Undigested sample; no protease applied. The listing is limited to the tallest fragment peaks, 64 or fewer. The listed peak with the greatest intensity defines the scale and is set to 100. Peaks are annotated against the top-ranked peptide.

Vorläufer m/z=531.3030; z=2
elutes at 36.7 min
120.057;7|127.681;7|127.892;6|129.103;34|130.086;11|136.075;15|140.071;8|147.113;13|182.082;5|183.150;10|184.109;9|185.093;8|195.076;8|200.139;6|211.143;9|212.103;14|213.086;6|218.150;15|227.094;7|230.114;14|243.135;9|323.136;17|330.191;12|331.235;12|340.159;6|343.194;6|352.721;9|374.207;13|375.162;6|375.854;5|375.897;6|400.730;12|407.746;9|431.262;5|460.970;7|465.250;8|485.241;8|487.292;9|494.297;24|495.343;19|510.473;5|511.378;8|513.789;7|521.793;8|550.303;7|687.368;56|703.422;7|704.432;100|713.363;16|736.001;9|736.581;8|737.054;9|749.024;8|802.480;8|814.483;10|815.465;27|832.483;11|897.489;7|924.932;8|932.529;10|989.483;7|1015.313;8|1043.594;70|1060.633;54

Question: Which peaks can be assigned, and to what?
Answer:
mz,ion
704.43,y6+
129.10,y1-H2O+
815.47,y7-NH3+
494.30,y4+
713.36,b6-H2O+
218.15,y2+
136.08,immonium Y
230.11,b2+
212.10,b2-H2O+
374.21,internal-PIY
147.11,y1+
331.24,y3+
130.09,y1-NH3+
352.72,y6++
487.29,internal-PIYL
897.49,b8-H2O+
550.30,b5-H2O+
200.14,y2-H2O+
213.09,b2-NH3+
340.16,b3-H2O+

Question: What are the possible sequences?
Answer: {"QTQPIYLAK": "almost certain"}

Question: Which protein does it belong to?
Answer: Ras GTPase-activating-like protein IQGAP3 (IQGAP3, Q86VI3), residues 964 to 972.

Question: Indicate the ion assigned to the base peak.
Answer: It is y6+ at m/z 704.432: the last 6 residues (PIYLAK), charge 1+.

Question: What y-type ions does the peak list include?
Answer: y1, y2, y3, y4 and y6.

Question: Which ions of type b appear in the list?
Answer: b2.